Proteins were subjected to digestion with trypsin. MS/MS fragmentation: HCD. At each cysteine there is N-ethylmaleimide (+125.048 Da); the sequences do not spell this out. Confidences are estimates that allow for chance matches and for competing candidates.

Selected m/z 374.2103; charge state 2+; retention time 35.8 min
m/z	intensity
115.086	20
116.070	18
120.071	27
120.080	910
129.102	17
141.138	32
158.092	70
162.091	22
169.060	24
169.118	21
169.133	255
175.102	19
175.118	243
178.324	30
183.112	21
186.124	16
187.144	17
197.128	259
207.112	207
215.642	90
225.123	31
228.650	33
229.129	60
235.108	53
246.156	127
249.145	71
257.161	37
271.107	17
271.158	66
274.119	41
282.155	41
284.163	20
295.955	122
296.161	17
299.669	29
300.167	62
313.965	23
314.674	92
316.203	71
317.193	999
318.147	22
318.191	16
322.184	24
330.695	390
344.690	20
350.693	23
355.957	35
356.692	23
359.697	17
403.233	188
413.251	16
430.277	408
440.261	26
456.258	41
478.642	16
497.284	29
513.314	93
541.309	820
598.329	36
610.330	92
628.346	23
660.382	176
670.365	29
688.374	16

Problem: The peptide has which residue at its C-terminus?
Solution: Residue: arginine (R).

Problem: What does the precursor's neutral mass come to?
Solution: 746.406 Da, obtained as 2 × (m/z − 1.00728).

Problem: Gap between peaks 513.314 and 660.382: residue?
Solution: gap=147.068; residue=phenylalanine (F); residue mass=147.068

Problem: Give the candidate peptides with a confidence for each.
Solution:
1. SFT[Dehydrated]IAAR | 0.90

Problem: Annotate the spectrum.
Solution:
120.08  imm(F)
158.09  y_1-17
169.13  T[Dehydrated]I-28 internal
175.12  y_1
197.13  T[Dehydrated]I internal
207.11  a_2
215.64  y_4(2+)
229.13  y_2-17
235.11  b_2
246.16  y_2
257.16  y_5(2+)
300.17  y_3-17
317.19  y_3
318.15  b_3
322.18  y_6-17(2+)
330.70  y_6(2+)
413.25  y_4-17
430.28  y_4
513.31  y_5
660.38  y_6